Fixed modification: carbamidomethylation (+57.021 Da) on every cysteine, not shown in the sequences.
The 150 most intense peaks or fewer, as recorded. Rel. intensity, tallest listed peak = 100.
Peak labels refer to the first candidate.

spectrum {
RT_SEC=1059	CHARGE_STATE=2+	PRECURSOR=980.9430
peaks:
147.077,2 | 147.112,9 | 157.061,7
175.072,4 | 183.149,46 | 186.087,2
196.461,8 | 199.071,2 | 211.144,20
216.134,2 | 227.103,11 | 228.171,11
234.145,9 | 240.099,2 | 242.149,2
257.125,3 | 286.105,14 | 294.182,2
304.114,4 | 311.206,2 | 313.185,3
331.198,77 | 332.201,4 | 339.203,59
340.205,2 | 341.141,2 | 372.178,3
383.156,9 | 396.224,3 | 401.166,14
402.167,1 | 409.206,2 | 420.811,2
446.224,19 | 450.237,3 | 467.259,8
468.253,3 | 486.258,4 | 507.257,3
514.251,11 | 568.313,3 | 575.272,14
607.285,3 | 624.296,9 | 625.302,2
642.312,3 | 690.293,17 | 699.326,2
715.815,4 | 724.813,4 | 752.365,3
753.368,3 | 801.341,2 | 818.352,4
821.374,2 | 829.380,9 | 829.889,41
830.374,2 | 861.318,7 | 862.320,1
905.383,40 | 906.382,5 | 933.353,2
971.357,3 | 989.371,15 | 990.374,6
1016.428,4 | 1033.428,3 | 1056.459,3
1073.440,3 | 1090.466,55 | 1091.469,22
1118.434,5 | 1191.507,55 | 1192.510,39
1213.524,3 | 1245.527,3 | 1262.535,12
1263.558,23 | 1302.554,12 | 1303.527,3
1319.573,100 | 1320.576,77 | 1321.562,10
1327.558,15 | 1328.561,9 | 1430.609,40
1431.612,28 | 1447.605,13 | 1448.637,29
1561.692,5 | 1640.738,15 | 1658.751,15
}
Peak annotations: 147.112 [y1], 234.145 [y2], 331.198 [y3], 446.224 [y4], 575.272 [y5], 690.293 [y6], 818.352 [y7], 905.383 [y8], 1033.428 [y9], 1090.466 [y10], 1191.507 [y11], 1262.535 [y12], 1319.573 [y13], 829.380 [y16(2+)], 175.072 [b2], 304.114 [b3], 401.166 [b4], 514.251 [b5], 642.312 [b6], 699.326 [b7], 216.134 [y2-H2O], 313.185 [y3-H2O], 1016.428 [y9-NH3], 1073.440 [y10-NH3], 1245.527 [y12-NH3], 1302.554 [y13-NH3], 1430.609 [y14-NH3], 715.815 [y14-NH3(2+)], 1640.738 [y16-NH3], 157.061 [b2-H2O], 286.105 [b3-H2O], 383.156 [b4-H2O], 624.296 [b6-H2O], 752.365 [b8-H2O], 147.077 [a2], 486.258 [a5], 183.149 [PI-CO internal], 186.087 [QG internal], 211.144 [PI internal], 227.103 [EP internal], 242.149 [IQ internal], 257.125 [QGA internal], 339.203 [PIQ internal], 396.224 [PIQG internal], 467.259 [PIQGA internal], 332.201 [y3+i], 340.205 [PIQ internal+i], 402.167 [b4+i], 625.302 [b6-H2O+i], 753.368 [b8-H2O+i], 906.382 [y8+i], 1091.469 [y10+i], 1192.510 [y11+i], 1320.576 [y13+i], 1431.612 [y14-NH3+i]
Leading candidate: SSEPIQGATGQSQDEDPSK
Probability correct: 99%
Precursor error: +2.9 ppm
Bonds covered: 17 of 18
Source protein: Uncharacterized protein (SMACR_00110, A0A8S8ZVM6)
Precursor neutral mass: 1959.871 Da
Stretches of unproven order: none

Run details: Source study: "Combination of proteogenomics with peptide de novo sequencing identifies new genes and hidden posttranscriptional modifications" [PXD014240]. The sample was obtained from Sordaria macrospora. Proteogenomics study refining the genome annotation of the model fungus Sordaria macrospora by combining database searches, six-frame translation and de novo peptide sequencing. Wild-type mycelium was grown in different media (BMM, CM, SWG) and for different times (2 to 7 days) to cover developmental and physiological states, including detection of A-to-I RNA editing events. Conditions of this sample: strain: R19027 (wild type); genotype: wild type; genome: PRJNA391581; material: mycelium; time: 7 days; medium: BMM liquid medium; method: trypsin digestion, pH 8. Protein digestion was performed with trypsin.